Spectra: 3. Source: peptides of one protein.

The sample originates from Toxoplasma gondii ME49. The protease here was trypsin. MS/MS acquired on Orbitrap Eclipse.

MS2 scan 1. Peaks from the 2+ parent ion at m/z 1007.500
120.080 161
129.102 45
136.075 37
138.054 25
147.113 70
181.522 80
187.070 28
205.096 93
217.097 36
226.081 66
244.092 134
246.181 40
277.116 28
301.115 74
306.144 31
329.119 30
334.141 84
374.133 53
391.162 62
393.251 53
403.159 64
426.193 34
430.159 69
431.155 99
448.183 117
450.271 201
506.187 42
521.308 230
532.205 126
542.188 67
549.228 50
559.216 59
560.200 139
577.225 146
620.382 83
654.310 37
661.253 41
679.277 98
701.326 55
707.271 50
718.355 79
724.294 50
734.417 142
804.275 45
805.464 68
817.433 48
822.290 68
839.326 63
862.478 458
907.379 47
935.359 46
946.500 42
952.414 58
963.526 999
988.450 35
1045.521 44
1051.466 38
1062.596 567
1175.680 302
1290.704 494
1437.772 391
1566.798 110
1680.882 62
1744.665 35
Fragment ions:
| m/z | ion |
|---|---|
| 147.11 | y1 +K |
| 246.18 | y2 +V |
| 393.25 | y3 +F |
| 450.27 | y4 +G |
| 521.31 | y5 +A |
| 620.38 | y6 +V |
| 734.42 | y7 +N |
| 805.46 | y8 +A |
| 862.48 | y9 +G |
| 963.53 | y10 +T |
| 1062.60 | y11 +V |
| 1175.68 | y12 +L |
| 1290.70 | y13 +D |
| 1437.77 | y14 +F |
| 205.10 | b2 +FG |
| 334.14 | b3 +E |
| 448.18 | b4 +N |
| 577.23 | b5 +E |
| 724.29 | b6 +F |
| 839.33 | b7 +D |
| 1051.47 | b9 +LV |
| 129.10 | y1-H2O |
| 946.50 | y10-NH3 |
| 431.16 | b4-NH3 |
| 559.22 | b5-H2O |
| 560.20 | b5-NH3 |
| 707.27 | b6-NH3 |
| 822.29 | b7-NH3 |
| 306.14 | a3 |
| 549.23 | a5 |
| 187.07 | int(GE) |
| 226.08 | int(EN-H2O) |
| 244.09 | int(EN) |
| 277.12 | int(EF) |
| 301.12 | int(GEN) |
| 391.16 | int(NEF) |
| 430.16 | int(GENE) |
| 506.19 | int(NEFD) |
| 120.08 | imm(F) |
Proposed peptide: FGENEFDLVTGANVAGFVK (almost certain)

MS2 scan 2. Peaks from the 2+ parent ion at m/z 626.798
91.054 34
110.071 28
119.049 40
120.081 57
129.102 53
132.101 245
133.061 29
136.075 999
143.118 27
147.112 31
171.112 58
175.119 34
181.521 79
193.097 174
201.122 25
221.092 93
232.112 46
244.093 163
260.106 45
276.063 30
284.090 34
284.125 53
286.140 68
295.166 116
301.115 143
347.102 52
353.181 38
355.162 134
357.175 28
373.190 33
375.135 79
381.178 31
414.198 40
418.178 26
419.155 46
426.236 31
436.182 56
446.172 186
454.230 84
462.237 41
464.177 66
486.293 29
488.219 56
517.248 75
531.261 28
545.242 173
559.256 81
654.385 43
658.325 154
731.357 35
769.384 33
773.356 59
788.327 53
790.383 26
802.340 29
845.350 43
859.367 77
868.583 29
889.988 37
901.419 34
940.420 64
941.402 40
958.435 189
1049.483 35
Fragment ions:
| m/z | ion |
|---|---|
| 132.10 | y1 +I |
| 295.17 | y2 +Y |
| 171.11 | b2 +VA |
| 286.14 | b3 +D |
| 446.17 | b4 +C(cam) |
| 545.24 | b5 +V |
| 658.33 | b6 +I |
| 773.36 | b7 +D |
| 901.42 | b8 +Q |
| 958.44 | b9 +G |
| 462.24 | y4-H2O |
| 940.42 | b9-H2O |
| 941.40 | b9-NH3 |
| 143.12 | a2 |
| 418.18 | a4 |
| 517.25 | a5 |
| 193.10 | int(GY-CO) |
| 221.09 | int(GY) |
| 232.11 | int(C(cam)V-CO) |
| 244.09 | int(DQ) |
| 260.11 | int(C(cam)V) |
| 301.12 | int(DQG) |
| 347.10 | int(ADC(cam)) |
| 357.18 | int(IDQ) |
| 373.19 | int(C(cam)VI) |
| 375.14 | int(DC(cam)V) |
| 414.20 | int(IDQG) |
| 464.18 | int(DQGY) |
| 488.22 | int(DC(cam)VI) |
| 136.08 | imm(Y) |
Proposed peptide: VADC(cam)VIDQGYI (almost certain)

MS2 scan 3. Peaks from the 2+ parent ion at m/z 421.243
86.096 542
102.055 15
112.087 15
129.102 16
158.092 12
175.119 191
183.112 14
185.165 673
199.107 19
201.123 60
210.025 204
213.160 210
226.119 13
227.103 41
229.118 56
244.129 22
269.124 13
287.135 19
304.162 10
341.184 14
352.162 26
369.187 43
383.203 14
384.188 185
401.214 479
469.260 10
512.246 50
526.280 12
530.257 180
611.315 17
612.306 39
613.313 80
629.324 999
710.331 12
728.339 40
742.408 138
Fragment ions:
| m/z | ion |
|---|---|
| 175.12 | y1 +R |
| 304.16 | y2 +E |
| 401.21 | y3 +P |
| 530.26 | y4 +E |
| 629.32 | y5 +V |
| 742.41 | y6 +I |
| 213.16 | b2 +VI |
| 158.09 | y1-NH3 |
| 287.14 | y2-NH3 |
| 383.20 | y3-H2O |
| 384.19 | y3-NH3 |
| 512.25 | y4-H2O |
| 611.32 | y5-H2O |
| 185.17 | a2 |
| 199.11 | int(EP-CO) |
| 201.12 | int(VE-CO) |
| 227.10 | int(EP) |
| 229.12 | int(VE) |
| 86.10 | imm(L/I) |
| 102.06 | imm(E) |
| 112.09 | imm(R-NH3) |
Proposed peptide: VIVEPER (almost certain)

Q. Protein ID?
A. glutamate dehydrogenase (NADP(+)) (TGME49_293180, A0A125YZM4).

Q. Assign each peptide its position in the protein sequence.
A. VIVEPER (178-184), FGENEFDLVTGANVAGFVK (549-567), VADCVIDQGYI (568-578).

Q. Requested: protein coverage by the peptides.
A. Covered residues: 37/578 (6%).